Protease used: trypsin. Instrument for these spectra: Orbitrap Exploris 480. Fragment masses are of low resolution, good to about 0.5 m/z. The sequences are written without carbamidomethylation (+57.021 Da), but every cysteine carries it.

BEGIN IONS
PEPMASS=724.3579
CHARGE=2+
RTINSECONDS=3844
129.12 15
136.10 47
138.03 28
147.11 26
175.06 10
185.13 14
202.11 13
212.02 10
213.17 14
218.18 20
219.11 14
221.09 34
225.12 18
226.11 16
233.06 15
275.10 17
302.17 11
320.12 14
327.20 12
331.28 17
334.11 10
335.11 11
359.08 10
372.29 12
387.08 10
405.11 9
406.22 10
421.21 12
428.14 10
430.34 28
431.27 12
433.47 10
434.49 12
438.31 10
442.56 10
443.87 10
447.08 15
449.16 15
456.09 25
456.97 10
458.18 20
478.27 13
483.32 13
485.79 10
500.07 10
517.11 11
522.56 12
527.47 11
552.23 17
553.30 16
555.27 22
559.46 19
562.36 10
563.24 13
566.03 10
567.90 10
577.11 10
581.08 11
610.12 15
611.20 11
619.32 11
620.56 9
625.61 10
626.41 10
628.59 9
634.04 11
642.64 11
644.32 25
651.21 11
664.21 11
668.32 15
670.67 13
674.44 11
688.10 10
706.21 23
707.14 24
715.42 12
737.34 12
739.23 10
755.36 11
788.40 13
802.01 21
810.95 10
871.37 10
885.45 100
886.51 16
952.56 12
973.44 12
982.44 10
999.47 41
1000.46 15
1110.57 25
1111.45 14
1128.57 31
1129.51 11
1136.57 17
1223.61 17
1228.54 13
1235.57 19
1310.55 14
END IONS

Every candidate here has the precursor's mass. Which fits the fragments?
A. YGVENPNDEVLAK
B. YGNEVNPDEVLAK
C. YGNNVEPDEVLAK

A fits best. Matched b and y ions: 16 for A, 11 for B and 12 for C.

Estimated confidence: 0.99
What each peak is: 129.12 (y1-H2O) | 147.11 (y1) | 218.18 (y2) | 221.09 (b2) | 302.17 (b3-H2O) | 320.12 (b3) | 331.28 (y3) | 421.21 (a4) | 430.34 (y4) | 449.16 (b4) | 559.46 (y5) | 563.24 (b5) | 674.44 (y6) | 715.42 (precursor-H2O++) | 788.40 (y7) | 871.37 (b8-H2O) | 885.45 (y8) | 886.51 (y8 iso1) | 999.47 (y9) | 1110.57 (y10-H2O) | 1111.45 (y10-H2O iso1) | 1128.57 (y10) | 1129.51 (y10 iso1)